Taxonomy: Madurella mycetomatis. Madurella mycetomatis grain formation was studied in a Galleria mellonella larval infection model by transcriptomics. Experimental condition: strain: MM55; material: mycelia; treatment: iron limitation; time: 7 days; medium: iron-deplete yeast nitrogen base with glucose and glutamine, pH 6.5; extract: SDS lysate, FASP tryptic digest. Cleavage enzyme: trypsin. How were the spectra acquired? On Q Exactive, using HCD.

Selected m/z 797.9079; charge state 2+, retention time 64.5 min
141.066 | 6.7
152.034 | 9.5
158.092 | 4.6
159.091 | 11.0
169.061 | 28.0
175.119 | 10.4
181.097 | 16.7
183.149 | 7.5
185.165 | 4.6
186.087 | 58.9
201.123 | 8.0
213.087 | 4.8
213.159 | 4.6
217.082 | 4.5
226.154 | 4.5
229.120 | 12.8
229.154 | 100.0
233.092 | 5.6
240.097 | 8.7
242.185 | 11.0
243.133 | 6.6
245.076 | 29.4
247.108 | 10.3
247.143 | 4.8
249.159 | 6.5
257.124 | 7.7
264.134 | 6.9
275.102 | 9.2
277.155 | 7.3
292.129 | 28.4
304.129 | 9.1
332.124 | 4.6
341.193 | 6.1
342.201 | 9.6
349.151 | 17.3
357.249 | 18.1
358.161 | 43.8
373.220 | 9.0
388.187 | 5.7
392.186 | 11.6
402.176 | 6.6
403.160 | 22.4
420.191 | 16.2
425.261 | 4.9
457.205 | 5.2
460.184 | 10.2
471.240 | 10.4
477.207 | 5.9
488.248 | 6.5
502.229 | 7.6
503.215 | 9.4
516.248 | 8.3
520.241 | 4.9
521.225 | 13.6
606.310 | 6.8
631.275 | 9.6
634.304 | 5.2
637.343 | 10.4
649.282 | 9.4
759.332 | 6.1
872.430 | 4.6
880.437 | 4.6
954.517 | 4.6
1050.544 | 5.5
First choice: GQYQQYLDELKPL (prob. 0.70)
Ion assignments: y2 = 229.154; b2 = 186.087; internal LDE = 358.161; b2-NH3 = 169.061; y3 = 357.249; b3 = 349.151; internal QYQ = 420.191; internal YLDE = 521.225; b4-NH3 = 460.184; b4 = 477.207; internal QYLD = 520.241; a2 = 158.092; b3-NH3 = 332.124